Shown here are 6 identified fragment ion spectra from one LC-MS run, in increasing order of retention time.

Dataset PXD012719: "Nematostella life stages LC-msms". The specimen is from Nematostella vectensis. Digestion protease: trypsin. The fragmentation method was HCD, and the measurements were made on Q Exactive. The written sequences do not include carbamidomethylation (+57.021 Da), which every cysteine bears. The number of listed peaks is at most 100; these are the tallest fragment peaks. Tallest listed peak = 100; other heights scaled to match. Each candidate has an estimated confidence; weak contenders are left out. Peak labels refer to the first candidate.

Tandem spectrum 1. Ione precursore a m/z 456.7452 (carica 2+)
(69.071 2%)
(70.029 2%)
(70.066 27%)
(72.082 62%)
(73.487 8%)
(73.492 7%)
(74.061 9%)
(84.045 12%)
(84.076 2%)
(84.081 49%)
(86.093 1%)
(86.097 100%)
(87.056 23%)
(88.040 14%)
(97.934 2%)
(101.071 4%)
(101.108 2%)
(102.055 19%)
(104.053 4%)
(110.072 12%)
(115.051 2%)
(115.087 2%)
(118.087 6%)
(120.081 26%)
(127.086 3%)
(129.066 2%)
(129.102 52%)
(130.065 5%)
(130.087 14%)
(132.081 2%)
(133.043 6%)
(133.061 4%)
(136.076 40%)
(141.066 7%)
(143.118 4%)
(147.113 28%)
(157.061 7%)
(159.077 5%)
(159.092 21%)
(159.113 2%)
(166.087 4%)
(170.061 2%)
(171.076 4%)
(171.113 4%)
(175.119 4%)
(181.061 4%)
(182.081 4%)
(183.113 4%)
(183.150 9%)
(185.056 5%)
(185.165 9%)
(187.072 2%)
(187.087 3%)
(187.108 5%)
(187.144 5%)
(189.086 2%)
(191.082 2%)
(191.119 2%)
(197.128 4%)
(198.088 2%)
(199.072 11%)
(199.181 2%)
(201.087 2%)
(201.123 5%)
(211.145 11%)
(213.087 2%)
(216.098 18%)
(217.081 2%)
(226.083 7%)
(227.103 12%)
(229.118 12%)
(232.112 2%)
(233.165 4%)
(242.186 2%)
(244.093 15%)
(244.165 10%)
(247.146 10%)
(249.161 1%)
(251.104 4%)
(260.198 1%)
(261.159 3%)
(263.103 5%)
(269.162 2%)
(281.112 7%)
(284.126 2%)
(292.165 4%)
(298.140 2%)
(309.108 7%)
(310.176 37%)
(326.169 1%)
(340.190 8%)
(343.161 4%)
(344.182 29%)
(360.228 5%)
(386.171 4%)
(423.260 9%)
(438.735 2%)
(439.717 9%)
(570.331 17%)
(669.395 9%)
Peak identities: y1 = 147.113; y2 = 310.176; y3 = 423.260; y4 = 570.331; y5 = 669.395; b2 = 244.093; b3 = 343.161; y1-18 = 129.102; y1-17 = 130.087; y2-18 = 292.165; b2-18 = 226.083; a1 = 87.056; a2 = 216.098; int(EV-28) = 201.123; int(EV) = 229.118; int(FI-28) = 233.165; int(VF) = 247.146; int(FI) = 261.159; int(VFI) = 360.228; imm. V = 72.082; imm. E-18 = 84.045; imm. K-17 = 84.081; imm. L/I = 86.097; imm. K = 101.108; imm. E = 102.055; imm. F = 120.081; imm. Y = 136.076
Best candidate: NEVFIYK
Conf.: firm

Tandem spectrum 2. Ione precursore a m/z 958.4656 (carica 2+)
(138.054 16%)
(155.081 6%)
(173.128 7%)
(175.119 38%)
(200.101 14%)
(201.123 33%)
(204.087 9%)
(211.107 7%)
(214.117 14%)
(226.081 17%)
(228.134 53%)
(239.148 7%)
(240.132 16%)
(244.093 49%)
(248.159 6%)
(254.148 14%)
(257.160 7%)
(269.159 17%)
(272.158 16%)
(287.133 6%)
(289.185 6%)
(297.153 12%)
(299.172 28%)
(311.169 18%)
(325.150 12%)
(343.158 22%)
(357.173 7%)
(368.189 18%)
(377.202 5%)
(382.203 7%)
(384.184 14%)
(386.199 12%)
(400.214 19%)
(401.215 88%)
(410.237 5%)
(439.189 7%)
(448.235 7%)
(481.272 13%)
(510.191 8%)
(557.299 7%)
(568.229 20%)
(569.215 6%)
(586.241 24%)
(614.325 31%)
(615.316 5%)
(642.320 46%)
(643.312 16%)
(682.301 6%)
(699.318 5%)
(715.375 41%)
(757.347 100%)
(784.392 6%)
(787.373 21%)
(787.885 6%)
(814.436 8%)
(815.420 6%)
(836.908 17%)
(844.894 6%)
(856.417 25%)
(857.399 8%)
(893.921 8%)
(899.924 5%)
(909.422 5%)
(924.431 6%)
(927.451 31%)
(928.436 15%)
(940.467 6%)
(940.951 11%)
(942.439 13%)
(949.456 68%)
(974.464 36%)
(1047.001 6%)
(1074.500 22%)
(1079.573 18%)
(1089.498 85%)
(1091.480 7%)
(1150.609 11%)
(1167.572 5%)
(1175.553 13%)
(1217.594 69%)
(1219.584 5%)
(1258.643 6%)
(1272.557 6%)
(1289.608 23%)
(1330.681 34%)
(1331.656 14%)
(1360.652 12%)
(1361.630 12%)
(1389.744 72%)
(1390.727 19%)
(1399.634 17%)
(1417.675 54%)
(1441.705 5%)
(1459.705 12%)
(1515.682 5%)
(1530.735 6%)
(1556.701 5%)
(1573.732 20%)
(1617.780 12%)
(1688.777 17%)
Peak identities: y1 = 175.119; y3 = 401.215; y5 = 557.299; y6 = 614.325; y7 = 715.375; y8 = 814.436; y9 = 974.464; y10 = 1089.498; y11 = 1217.594; y12 = 1330.681; y13 = 1459.705; y14 = 1573.732; y14^2+ = 787.373; y15^2+ = 836.908; y16^2+ = 893.921; b2 = 244.093; b3 = 343.158; b5 = 586.241; b6 = 699.318; b8 = 942.439; b14 = 1515.682; y2-17 = 287.133; y3-17 = 384.184; y13-18 = 1441.705; y14-17 = 1556.701; b2-18 = 226.081; b3-18 = 325.150; b4-18 = 439.189; b5-18 = 568.229; b5-17 = 569.215; b6-17 = 682.301; b8-18 = 924.431; b13-17 = 1399.634; precursor-18^2+ = 949.456; int(VT-28) = 173.128; int(VT) = 201.123; int(NV) = 214.117; int(GVP) = 254.148; int(GGVP) = 311.169; int(NEL) = 357.173
Best candidate: ENVNELKDCVTGGVPER
Conf.: firm

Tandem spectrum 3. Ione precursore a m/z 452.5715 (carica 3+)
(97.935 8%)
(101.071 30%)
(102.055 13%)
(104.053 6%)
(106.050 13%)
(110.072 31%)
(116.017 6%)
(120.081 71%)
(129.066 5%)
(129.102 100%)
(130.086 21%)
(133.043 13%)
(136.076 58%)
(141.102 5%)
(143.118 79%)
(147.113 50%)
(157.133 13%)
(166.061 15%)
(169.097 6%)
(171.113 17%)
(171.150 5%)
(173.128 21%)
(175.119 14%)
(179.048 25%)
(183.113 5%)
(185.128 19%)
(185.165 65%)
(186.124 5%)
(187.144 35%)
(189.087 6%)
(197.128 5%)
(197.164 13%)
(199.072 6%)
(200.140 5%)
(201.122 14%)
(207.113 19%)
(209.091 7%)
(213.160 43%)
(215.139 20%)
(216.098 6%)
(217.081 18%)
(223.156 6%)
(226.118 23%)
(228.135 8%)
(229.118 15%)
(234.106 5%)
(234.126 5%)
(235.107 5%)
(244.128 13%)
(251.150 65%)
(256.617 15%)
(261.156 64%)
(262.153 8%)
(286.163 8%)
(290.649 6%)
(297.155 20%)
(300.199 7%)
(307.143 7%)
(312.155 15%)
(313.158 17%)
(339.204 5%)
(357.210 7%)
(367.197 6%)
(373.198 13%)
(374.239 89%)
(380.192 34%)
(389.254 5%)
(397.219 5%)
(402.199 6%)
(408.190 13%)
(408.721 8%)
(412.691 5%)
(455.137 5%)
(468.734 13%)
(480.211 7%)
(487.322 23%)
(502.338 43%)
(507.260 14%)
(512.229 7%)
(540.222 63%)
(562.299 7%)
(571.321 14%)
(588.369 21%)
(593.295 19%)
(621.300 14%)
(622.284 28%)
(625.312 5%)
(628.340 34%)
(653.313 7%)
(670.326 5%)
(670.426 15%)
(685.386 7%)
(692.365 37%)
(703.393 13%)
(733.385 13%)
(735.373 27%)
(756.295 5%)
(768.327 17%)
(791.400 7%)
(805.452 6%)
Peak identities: y1 = 147.113; y2 = 261.156; y3 = 374.239; y4 = 487.322; y5 = 588.369; y6 = 703.393; b2 = 251.150; b3 = 380.192; b4 = 540.222; b5 = 653.313; b6 = 768.327; y1-18 = 129.102; y1-17 = 130.086; y2-17 = 244.128; y3-17 = 357.210; y6-18 = 685.386; a2 = 223.156; a4 = 512.229; a5 = 625.312; imm. E = 102.055; imm. H = 110.072; imm. C(cam) = 133.043
Best candidate: LHECLDTILNK
Conf.: firm

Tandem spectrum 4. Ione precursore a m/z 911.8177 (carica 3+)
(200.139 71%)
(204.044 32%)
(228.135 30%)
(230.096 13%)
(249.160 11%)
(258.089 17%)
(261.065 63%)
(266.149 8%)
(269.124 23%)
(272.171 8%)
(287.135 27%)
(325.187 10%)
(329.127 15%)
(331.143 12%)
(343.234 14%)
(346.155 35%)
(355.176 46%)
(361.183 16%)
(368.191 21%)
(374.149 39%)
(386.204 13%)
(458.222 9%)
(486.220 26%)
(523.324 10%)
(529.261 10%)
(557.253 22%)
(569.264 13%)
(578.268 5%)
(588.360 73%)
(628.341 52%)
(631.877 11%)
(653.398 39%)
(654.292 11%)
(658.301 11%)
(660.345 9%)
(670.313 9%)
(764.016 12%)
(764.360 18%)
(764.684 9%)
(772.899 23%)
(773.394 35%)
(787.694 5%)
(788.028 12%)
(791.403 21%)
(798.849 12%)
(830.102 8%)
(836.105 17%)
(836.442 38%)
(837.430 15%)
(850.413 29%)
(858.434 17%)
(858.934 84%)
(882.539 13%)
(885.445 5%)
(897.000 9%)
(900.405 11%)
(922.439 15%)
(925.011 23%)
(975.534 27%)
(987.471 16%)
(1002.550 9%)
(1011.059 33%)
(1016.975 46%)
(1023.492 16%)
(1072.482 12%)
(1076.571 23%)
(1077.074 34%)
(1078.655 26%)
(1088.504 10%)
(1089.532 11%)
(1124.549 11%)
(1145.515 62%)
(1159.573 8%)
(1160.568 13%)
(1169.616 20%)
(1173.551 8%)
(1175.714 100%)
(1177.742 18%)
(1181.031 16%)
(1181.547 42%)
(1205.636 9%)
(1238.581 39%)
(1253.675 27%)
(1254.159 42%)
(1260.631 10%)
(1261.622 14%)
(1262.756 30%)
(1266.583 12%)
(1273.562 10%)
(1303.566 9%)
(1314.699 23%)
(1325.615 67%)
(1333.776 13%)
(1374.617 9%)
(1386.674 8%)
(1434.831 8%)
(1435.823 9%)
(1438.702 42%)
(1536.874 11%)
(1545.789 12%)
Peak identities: y3 = 343.234; y7 = 653.398; y9 = 882.539; y11 = 1078.655; y12 = 1175.714; y12^2+ = 588.360; y13 = 1262.756; y13^2+ = 631.877; y14 = 1333.776; y15 = 1434.831; y20^2+ = 925.011; y21^2+ = 975.534; y22^2+ = 1011.059; y23^2+ = 1076.571; y24^2+ = 1169.616; y26^3+ = 836.105; b2 = 228.135; b3 = 325.187; y22-17^2+ = 1002.550; b12-17 = 1181.547; a2 = 200.139; int(ATGG) = 287.135; int(PAW) = 355.176; int(PAWM) = 486.220; int(PPVTK) = 523.324; int(PAWMA) = 557.253; int(PAWMAT) = 658.301; y26^3+ iso1 = 836.442; y23^2+ iso1 = 1077.074; y15 iso1 = 1435.823
Best candidate: NLPAWMATGGQATTASPPVTKPVGGPVK
Conf.: firm

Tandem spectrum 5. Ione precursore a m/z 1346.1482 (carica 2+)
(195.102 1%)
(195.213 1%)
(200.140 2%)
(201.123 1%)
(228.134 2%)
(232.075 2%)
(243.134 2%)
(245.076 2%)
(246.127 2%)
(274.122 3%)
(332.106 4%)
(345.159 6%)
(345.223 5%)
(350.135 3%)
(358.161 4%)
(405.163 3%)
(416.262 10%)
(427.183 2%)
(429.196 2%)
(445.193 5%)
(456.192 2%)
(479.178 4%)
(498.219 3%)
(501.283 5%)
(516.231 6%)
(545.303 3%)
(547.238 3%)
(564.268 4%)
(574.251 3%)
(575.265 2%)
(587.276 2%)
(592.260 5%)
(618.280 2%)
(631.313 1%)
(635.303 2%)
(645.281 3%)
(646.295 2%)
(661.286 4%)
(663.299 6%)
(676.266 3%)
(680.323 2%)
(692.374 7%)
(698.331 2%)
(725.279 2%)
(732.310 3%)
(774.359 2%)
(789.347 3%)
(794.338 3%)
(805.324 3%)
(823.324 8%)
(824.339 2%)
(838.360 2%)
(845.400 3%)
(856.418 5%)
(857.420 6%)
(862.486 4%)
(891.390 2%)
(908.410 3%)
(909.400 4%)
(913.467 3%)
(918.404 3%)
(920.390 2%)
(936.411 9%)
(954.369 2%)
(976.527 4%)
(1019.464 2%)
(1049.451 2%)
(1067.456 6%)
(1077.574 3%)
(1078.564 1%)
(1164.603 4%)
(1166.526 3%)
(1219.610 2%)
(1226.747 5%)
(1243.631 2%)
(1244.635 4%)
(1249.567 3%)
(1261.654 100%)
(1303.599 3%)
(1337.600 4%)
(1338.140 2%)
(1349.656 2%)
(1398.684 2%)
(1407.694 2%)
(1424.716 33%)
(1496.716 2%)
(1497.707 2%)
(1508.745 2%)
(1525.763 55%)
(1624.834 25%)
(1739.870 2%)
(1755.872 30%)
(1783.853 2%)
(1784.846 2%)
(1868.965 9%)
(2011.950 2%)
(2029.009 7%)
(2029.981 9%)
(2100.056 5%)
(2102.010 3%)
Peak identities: y3 = 345.223; y4 = 416.262; y5 = 545.303; y6 = 692.374; y8 = 862.486; y9 = 976.527; y10 = 1077.574; y11 = 1164.603; y12 = 1261.654; y13 = 1424.716; y14 = 1525.763; y15 = 1624.834; y16 = 1755.872; y17 = 1868.965; y18 = 2029.009; b3 = 350.135; b4 = 479.178; b5 = 592.260; b6 = 663.299; b7 = 823.324; b8 = 936.411; b9 = 1067.456; b10 = 1166.526; y12-18 = 1243.631; y12-17 = 1244.635; y13-17 = 1407.694; y14-17 = 1508.745; y18-17 = 2011.950; b5-18 = 574.251; b6-18 = 645.281; b7-18 = 805.324; b8-18 = 918.404; b9-18 = 1049.451; b11-18 = 1249.567; a5 = 564.268; a6 = 635.303; int(VT) = 201.123; int(AC) = 232.075; int(EL) = 243.134; int(DE) = 245.076; int(CI-28) = 246.127; int(CI) = 274.122; int(SDE) = 332.106; int(LAC) = 345.159; int(DEL) = 358.161; int(CIM) = 405.163; int(DELA) = 429.196; int(SDEL) = 445.193
Best candidate: FSDELACIMVTYPSTNGIFEAGIR
Conf.: firm

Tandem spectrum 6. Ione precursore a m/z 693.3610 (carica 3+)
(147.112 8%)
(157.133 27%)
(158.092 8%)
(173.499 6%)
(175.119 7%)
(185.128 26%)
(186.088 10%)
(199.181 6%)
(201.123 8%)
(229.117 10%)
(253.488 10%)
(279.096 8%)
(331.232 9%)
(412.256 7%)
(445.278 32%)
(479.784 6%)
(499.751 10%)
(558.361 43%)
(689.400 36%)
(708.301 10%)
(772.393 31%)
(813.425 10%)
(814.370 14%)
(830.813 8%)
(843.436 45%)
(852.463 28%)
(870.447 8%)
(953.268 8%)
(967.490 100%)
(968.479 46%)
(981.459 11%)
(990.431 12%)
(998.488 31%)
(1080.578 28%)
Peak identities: y1 = 147.112; y3 = 331.232; y4 = 445.278; y5 = 558.361; y6 = 689.400; y7 = 852.463; y8 = 967.490; y9 = 1080.578; b2 = 185.128; b10 = 998.488; b10-17 = 981.459; a2 = 157.133; int(NA-28) = 158.092; int(NA) = 186.088; int(ID-28) = 201.123; int(ID) = 229.117; int(DY) = 279.096; int(LNAL) = 412.256
Best candidate: IAGSQNLENAIDYMLNALK
Conf.: firm